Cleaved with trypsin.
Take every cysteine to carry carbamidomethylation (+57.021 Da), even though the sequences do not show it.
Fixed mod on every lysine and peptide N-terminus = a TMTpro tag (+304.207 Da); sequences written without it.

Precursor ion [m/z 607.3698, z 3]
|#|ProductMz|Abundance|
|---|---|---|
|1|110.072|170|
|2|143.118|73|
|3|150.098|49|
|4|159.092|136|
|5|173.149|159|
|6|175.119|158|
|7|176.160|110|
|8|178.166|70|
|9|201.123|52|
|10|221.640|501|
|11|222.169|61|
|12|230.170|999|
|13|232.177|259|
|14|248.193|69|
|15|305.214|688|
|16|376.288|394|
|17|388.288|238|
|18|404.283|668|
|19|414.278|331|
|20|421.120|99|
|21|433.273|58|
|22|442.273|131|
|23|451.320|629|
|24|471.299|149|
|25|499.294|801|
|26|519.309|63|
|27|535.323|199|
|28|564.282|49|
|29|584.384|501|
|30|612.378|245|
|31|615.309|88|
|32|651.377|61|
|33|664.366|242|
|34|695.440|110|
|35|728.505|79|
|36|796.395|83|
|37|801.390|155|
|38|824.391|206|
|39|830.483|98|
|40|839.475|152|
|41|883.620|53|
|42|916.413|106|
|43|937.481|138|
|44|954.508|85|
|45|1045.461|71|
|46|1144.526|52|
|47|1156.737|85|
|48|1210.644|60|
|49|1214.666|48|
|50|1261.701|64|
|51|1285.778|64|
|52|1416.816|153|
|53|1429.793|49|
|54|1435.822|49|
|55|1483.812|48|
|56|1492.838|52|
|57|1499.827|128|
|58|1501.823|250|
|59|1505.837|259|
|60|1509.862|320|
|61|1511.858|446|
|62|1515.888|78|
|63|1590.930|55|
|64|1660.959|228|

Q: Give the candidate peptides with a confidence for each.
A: {"VMECLKK": "99%"}

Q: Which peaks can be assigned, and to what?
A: 305.21: whole tag | 376.29: a1 | 404.28: b1 | 421.12: int. MEC | 451.32: y1 | 535.32: b2 | 664.37: b3 | 824.39: b4 | 883.62: y2 | 937.48: b5 | 1156.74: y4 | 1285.78: y5 | 1416.82: y6

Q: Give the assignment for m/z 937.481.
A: Peak m/z 937.481 -> b5: the first 5 residues (VMECL), charge 1+.